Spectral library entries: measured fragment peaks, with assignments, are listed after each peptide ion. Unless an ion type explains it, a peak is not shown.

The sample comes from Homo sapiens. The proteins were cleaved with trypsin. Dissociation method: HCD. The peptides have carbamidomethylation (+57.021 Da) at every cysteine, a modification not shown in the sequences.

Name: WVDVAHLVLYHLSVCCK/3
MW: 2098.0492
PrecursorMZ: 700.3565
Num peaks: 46
110.072 999 imm(H)
129.102 345 y1-18
130.086 105 y1-17
133.043 120 imm(C(cam))
136.076 323 imm(Y)
147.113 130 y1
159.091 656 imm(W)
159.113 42 internal-SV-28
173.129 72 internal-LS-28
181.108 41 internal-AH-28
183.113 41 internal-LS-18
185.165 70 internal-LV-28
187.107 100 internal-SV
201.123 89 internal-LS
209.103 151 internal-AH
213.159 82 internal-LV
215.103 66 internal-VD
223.155 91 internal-HL-28
251.150 173 internal-HL
258.160 504 a2
286.157 76 b2
289.132 40 y2-18
301.128 62 internal-YH
307.143 233 y2
314.171 51 internal-VDV
321.068 55 internal-CC
322.187 130 internal-AHL
401.181 92 b3
414.214 56 internal-LYH
421.256 61 internal-VAHL
423.198 155 internal-DVAH
450.146 43 y3-17
452.208 70 y7^2
467.174 279 y3
508.290 54 b9-18^2
566.241 96 y4
653.273 330 y5
708.341 46 b6
764.884 54 y12^2
766.355 269 y6
800.409 57 y13^2
821.429 58 b7
903.422 181 y7
1066.480 118 y8
1278.633 107 y10
1391.704 64 y11
Match confidence: almost certain

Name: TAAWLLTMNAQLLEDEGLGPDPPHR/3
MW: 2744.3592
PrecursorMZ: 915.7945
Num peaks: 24
145.098 72 a2
159.092 179 imm(W)
173.093 103 b2
175.119 28 y1
213.086 12 internal-PD
230.129 25 internal-AW-28
244.130 93 b3
258.125 111 internal-AW
371.211 18 internal-AWL
402.217 72 a4
412.200 22 b4-18
430.211 85 b4
442.248 21 internal-AAWL
506.286 999 y4
525.286 87 b5-18
543.296 97 b5
638.368 23 b6-18
656.374 29 b6
775.395 94 y7
888.475 23 b8
1074.541 33 y10
1102.042 31 y20^2
1189.555 22 y11
1318.621 35 y12
Match confidence: almost certain